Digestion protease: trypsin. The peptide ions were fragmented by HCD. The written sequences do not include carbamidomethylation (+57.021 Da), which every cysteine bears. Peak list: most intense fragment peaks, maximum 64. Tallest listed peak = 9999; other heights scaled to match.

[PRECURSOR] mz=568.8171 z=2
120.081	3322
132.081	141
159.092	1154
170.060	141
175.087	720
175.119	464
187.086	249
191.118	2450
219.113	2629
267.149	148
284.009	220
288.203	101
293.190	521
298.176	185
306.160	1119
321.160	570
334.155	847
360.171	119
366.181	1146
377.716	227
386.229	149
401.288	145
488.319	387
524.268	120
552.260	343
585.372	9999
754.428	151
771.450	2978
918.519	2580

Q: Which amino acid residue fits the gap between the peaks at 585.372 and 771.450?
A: Spacing 186.078 -> tryptophan (W), residue mass 186.079.

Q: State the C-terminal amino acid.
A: Arginine, R.

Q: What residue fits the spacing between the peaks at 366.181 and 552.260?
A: The peaks are 186.079 apart, matching tryptophan (W) with residue mass 186.079.

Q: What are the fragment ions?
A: 175.12 y(1) +R, 288.20 y(2) +L, 401.29 y(3) +L, 488.32 y(4) +S, 585.37 y(5) +P, 293.19 y(5)^2, 771.45 y(6) +W, 386.23 y(6)^2, 918.52 y(7) +F, 219.11 b(2) +AF, 366.18 b(3) +F, 552.26 b(4) +W, 754.43 y(6)-NH3, 377.72 y(6)-NH3^2, 191.12 a(2), 524.27 a(4), 298.18 int(PSL), 306.16 int(FW-CO), 334.16 int(FW), 120.08 imm. F, 159.09 imm. W

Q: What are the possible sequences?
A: AFFWPSLLR
How sure: 99%
Alternative assignments: nothing close

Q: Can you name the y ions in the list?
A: y1, y2, y3, y4, y5, y6 and y7.

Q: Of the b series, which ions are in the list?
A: b2, b3 and b4.